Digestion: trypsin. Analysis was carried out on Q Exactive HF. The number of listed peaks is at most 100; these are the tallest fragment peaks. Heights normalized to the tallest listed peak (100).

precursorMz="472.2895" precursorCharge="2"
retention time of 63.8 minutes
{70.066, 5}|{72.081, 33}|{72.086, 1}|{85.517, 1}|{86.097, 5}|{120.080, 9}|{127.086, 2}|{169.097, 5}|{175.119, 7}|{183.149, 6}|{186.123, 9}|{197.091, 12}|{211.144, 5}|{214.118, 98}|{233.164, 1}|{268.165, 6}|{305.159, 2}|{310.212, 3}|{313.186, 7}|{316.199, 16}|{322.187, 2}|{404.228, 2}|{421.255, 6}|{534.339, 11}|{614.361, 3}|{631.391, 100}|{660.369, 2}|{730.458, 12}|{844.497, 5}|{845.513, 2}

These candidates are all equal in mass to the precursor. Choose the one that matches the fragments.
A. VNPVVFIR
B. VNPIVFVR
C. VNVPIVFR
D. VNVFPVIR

C, which is VNVPIVFR. Matched b and y ions per candidate: 5 for A, 5 for B, 10 for C and 7 for D.

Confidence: 99%
Fragment matches: 70.066 [P immonium], 72.081 [V immonium], 86.097 [L/I immonium], 120.080 [F immonium], 175.119 [y1], 183.149 [int PI-CO], 186.123 [a2], 197.091 [b2-NH3], 211.144 [int PI], 214.118 [b2], 305.159 [y2-NH3], 310.212 [int VPI], 313.186 [b3], 316.199 [y5++], 322.187 [y2], 404.228 [y3-NH3], 421.255 [y3], 534.339 [y4], 614.361 [y5-NH3], 631.391 [y5], 730.458 [y6], 844.497 [y7]